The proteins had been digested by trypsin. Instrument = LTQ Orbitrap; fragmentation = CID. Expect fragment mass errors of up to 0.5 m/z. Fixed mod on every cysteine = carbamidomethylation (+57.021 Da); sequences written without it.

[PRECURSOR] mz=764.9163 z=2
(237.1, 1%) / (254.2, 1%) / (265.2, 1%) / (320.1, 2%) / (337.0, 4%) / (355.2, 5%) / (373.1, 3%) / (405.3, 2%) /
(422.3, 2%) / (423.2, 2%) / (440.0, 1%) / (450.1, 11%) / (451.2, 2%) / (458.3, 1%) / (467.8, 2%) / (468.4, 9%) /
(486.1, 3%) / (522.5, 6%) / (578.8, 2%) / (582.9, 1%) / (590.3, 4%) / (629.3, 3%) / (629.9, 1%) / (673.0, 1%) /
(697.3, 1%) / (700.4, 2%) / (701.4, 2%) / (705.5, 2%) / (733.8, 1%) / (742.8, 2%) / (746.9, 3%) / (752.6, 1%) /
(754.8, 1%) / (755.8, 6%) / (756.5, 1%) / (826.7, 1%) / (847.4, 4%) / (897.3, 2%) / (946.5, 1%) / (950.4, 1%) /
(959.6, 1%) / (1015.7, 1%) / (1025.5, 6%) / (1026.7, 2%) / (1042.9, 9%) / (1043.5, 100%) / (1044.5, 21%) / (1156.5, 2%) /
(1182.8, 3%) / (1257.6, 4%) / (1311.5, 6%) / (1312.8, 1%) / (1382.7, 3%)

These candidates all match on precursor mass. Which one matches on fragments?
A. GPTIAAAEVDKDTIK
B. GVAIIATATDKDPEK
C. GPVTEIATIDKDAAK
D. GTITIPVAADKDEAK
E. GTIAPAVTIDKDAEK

Select D (GTITIPVAADKDEAK). For the b and y ions, the match counts are 2 for A, 5 for B, 4 for C, 16 for D and 7 for E.

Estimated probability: 99%
Ions assigned:
* 355.2 = b4-H2O
* 373.1 = b4
* 468.4 = b5-H2O
* 486.1 = b5
* 522.5 = y10++
* 578.8 = y11++
* 590.3 = y5
* 629.3 = y12++
* 755.8 = prec-H2O++
* 847.4 = y8
* 1025.5 = y10-H2O
* 1026.7 = y10-H2O isotope
* 1043.5 = y10
* 1044.5 = y10 isotope
* 1156.5 = y11
* 1182.8 = b12
* 1257.6 = y12
* 1311.5 = b13
* 1382.7 = b14